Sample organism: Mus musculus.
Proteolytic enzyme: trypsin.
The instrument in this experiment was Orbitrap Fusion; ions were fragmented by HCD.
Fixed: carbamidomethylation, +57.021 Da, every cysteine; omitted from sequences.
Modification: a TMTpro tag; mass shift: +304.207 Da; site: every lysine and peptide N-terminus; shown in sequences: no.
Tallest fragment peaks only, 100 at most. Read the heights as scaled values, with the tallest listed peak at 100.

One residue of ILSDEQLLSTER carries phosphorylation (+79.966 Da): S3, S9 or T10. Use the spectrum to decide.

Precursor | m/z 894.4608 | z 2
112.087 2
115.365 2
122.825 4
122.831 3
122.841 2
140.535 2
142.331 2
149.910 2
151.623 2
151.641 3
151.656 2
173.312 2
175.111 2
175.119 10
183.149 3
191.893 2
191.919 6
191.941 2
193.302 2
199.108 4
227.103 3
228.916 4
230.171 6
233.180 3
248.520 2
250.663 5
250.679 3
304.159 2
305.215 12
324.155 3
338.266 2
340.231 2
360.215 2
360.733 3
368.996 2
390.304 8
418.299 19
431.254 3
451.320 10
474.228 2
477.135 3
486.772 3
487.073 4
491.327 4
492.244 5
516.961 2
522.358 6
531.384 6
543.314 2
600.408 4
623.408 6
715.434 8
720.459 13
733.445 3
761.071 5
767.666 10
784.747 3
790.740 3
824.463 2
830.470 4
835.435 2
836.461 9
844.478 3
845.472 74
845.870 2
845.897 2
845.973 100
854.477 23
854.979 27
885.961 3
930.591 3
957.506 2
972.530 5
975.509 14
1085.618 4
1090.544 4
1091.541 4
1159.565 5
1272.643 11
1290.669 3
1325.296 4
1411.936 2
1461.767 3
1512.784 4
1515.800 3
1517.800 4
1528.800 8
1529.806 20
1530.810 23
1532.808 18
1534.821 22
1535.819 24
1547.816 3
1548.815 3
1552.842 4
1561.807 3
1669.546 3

On the basis of y4 at 492.244, y8 at 975.509 and y9 at 1090.544, the site that fits is S3, not S9. Evidence: y4 at 492.244, y8 at 975.509 and y9 at 1090.544. Fits S3. Does not fit T10. site: S3 | peptide: ILS(+79.97)DEQLLSTER.

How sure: secure, 99%
Marked peaks: {"R-NH3 immonium": 112.087, "y1": 175.119, "y2": 304.159, "whole tag": 305.215, "a1": 390.304, "b1": 418.299, "y4-H2O": 474.228, "y4": 492.244, "b2": 531.384, "b3-H3PO4": 600.408, "b4-H3PO4": 715.434, "b5-H3PO4": 844.478, "precursor-H3PO4^2+": 845.472, "precursor-H3PO4^2+ isotope": 845.973, "precursor-NH3^2+": 885.961, "y8-H2O": 957.506, "b6-H3PO4": 972.530, "y8": 975.509, "b7-H3PO4": 1085.618, "y9": 1090.544, "y9 isotope": 1091.541, "y10-H3PO4": 1159.565, "y11-H3PO4": 1272.643, "b11-H3PO4": 1515.800}